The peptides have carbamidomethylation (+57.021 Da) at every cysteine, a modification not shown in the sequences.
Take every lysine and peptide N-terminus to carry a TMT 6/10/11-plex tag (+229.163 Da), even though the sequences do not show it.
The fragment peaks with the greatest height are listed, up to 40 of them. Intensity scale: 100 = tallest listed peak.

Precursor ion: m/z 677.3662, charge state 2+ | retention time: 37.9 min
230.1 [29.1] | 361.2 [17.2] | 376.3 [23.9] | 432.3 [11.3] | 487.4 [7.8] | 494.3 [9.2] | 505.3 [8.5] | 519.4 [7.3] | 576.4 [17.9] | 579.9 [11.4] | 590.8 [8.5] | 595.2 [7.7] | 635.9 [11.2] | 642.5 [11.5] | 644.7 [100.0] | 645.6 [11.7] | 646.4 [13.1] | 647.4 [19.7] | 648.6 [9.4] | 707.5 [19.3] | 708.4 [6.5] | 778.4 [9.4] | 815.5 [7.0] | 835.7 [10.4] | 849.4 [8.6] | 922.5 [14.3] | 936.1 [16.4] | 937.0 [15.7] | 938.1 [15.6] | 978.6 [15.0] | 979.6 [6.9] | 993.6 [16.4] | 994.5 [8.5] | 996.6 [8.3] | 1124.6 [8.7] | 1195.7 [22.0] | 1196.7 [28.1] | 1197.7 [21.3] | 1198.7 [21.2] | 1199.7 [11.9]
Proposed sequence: MASQMAEK
ID confidence: almost certain, 99%
Modified residues: only the fixed ones
Monoisotopic mass: 1352.7198 Da
Mass error: -1.4 ppm
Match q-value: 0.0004
Protein match: ENTH domain-containing protein (PECAL_5P10570, A0A8J2X5P4)
Protein positions: 175-182
Order not shown by the fragments: none
Explained peaks:
376.3,y1
505.3,y2
576.4,y3
707.5,y4
922.5,y6
993.6,y7
361.2,b1
432.3,b2
519.4,b3
647.4,b4
778.4,b5
849.4,b6
978.6,b7
487.4,y2-18
708.4,y4 iso1
979.6,b7 iso1
994.5,y7 iso1

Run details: The sample under study is from Pelagomonas calceolata. Experimental condition: strain: CCMP1756; material: cells; medium: Aquil synthetic seawater; mixed conditions: iron replete, deplete and resupply at high and low light, day and night, plus pooled reference; fraction: 9. Enzymatic digestion was performed using trypsin. Instrument = LTQ Orbitrap Velos; fragmentation = CID. Expect fragment mass errors of up to 0.5 m/z.